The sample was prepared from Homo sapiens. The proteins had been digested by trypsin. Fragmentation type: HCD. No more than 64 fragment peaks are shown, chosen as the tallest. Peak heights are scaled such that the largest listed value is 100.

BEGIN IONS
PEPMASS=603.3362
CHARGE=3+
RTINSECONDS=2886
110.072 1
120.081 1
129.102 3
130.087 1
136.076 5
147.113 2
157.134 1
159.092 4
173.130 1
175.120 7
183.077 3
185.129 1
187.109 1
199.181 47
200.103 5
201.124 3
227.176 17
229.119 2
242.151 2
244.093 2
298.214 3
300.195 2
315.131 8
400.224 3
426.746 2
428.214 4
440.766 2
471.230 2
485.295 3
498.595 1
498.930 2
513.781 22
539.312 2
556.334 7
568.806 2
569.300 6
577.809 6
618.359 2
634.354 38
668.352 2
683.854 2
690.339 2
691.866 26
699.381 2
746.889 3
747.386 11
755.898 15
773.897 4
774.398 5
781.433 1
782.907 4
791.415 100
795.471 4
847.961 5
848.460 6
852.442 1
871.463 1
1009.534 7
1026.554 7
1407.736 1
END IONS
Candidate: LIAQDLQPMLEAPGRR (confidence 99%)
Modifications: none; Error: +5.2 ppm; Bond coverage: 10 of 15; Protein's organism: Homo sapiens; Observed mass: 1806.987 Da; Order not shown by the fragments: P8-E11, P13-R15
Labelled peaks: y14++ (791.415) | a2+ (199.181) | y11++ (634.354) | y12++ (691.866) | y9++ (513.781) | b2+ (227.176) | y13++ (755.898) | y13-NH3++ (747.386) | internal AQD (315.131) | y9-NH3+ (1009.534) | y5+ (556.334) | y1+ (175.120) | y9+ (1026.554) | y15++ 13C (848.460) | y10++ (577.809) | y10-NH3++ (569.300) | y15++ (847.961) | internal AQ (200.103) | internal IAQD (428.214) | y14-NH3++ (782.907) | y13-H2O++ (746.889) | y4+ (485.295) | b3+ (298.214) | internal DL-CO (201.124) | y6-NH3+ (668.352) | internal DL (229.119) | y10-H2O++ (568.806) | internal QD (244.093) | internal LQ (242.151) | internal PMLE (471.230) | y5-NH3+ (539.312) | y7-NH3+ (781.433) | internal IA-CO (157.134) | internal IA (185.129)